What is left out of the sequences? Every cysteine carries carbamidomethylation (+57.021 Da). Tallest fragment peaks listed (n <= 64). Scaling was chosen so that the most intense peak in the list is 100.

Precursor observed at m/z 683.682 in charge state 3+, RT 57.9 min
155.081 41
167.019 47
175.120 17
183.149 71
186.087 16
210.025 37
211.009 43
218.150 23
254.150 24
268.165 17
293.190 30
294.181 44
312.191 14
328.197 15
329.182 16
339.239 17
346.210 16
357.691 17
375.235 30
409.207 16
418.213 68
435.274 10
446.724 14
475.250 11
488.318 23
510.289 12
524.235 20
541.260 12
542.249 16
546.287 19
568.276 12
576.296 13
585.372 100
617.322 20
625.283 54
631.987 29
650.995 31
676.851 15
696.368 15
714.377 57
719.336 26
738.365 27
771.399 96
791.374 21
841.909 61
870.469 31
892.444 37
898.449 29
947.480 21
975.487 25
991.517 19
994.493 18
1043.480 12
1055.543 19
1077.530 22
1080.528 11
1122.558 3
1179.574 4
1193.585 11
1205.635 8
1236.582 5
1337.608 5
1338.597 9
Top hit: VGPLTNDFKGQVGPAAEQAK, carrying a sodium ion in place of a proton (+21.982 Da) at an undetermined site
Probability correct: 0.90
Protein match: Apolipoprotein A-I (APOA1, B5XBH3)
Organism: Salmo salar
Fragment assignments:
ion	m/z
y2	218.150
y3	346.210
y4	475.250
y5	546.287
y6	617.322
y7	714.377
y7^2+	357.691
y8	771.399
y9	870.469
y11	1055.543
y16^2+	841.909
y17^2+	898.449
y19^2+	975.487
b3	254.150
b7	719.336
b9	994.493
b11	1179.574
y3-H2O	328.197
y3-NH3	329.182
y7-H2O	696.368
GPL internal	268.165
PLT-H2O internal	294.181
PLT internal	312.191

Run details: Sample organism: Salmo salar. Sample conditions: material: blood plasma. Proteolytic enzyme: trypsin. These spectra were measured on Q Exactive.